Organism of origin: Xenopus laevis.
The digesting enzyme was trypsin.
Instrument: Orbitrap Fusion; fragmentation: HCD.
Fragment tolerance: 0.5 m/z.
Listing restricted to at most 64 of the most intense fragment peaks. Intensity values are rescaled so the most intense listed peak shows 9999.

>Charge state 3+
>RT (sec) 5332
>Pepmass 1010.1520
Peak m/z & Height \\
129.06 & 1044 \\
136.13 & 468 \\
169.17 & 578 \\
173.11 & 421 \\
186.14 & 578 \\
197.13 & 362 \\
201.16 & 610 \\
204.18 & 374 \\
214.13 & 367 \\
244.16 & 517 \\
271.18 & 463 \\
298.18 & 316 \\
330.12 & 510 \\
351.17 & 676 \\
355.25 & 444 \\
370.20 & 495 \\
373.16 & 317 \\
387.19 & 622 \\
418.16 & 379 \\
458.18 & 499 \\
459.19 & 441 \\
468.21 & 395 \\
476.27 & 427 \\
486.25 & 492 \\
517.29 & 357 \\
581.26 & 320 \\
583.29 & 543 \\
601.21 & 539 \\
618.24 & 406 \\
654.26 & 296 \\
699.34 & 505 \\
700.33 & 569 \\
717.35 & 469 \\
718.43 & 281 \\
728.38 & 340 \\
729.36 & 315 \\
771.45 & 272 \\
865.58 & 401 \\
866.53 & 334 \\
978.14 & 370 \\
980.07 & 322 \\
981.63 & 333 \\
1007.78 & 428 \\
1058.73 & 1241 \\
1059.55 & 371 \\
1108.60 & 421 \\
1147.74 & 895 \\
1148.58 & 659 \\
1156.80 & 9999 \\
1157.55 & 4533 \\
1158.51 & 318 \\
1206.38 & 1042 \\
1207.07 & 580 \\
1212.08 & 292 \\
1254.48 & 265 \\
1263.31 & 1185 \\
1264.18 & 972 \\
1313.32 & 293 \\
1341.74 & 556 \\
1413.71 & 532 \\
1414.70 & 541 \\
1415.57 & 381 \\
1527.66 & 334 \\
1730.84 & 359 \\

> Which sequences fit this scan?
EAFGVNVPVTGIDAMNPSTREDFTEFGK
Certainty: 0.99

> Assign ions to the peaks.
y1-H2O = 129.06; a2 = 173.11; y2-H2O = 186.14; b2 = 201.16; y2 = 204.18; b3-H2O = 330.12; y3 = 351.17; b4-H2O = 387.19; b5-H2O = 486.25; y5 = 581.26; b6-NH3 = 601.21; b6 = 618.24; b7-H2O = 699.34; b7 = 717.35; b7+i = 718.43; y6 = 728.38; y15^2 = 865.58; y19^2 = 1058.73; y21-H2O^2 = 1147.74; y21^2 = 1156.80; y22^2 = 1206.38; y23^2 = 1263.31; y12 = 1413.71; y26^2 = 1414.70; y13 = 1527.66

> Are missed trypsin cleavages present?
Yes; the enzyme missed 1, after R20.

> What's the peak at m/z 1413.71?
What appears at m/z 1413.71 is y12, namely the last 12 residues (PSTREDFTEFGK), charge 1+.